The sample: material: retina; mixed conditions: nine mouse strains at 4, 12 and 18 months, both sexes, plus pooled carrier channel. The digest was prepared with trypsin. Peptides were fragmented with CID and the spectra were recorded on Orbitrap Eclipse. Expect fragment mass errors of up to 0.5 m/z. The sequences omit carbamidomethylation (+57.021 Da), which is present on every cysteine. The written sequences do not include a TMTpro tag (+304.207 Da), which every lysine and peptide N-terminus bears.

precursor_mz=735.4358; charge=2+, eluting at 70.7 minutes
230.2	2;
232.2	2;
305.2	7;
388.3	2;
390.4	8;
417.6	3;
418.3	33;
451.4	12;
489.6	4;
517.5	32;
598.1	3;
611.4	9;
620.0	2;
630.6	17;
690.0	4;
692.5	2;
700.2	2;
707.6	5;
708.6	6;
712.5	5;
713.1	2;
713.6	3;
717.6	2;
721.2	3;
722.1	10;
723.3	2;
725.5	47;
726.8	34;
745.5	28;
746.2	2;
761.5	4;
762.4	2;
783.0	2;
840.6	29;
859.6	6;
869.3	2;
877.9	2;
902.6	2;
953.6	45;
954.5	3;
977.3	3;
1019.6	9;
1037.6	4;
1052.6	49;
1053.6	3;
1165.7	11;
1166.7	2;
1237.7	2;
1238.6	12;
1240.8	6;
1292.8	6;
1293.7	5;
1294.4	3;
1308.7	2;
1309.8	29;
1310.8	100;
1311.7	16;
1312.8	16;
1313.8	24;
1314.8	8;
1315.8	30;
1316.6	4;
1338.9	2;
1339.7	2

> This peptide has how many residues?
It contains 7 residues.

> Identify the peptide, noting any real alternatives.
LVLDNCK [firm]

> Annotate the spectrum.
390.4,a1
418.3,b1
451.4,y1
517.5,b2
611.4,y2
630.6,b3
717.6,a4
725.5,y3
726.8,p-18(2+)
745.5,b4
840.6,y4
859.6,b5
953.6,y5
954.5,y5 isotope
1019.6,b6
1052.6,y6
1053.6,y6 isotope

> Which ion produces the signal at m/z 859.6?
The ion b5 accounts for m/z 859.6: the first 5 residues (LVLDN), charge 1+.

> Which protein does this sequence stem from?
Acidic leucine-rich nuclear phosphoprotein 32 family member A (Anp32a, O35381), residues 22 to 28 (other genes whose proteins hold it: 1).

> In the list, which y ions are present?
y1, y2, y3, y4, y5 and y6.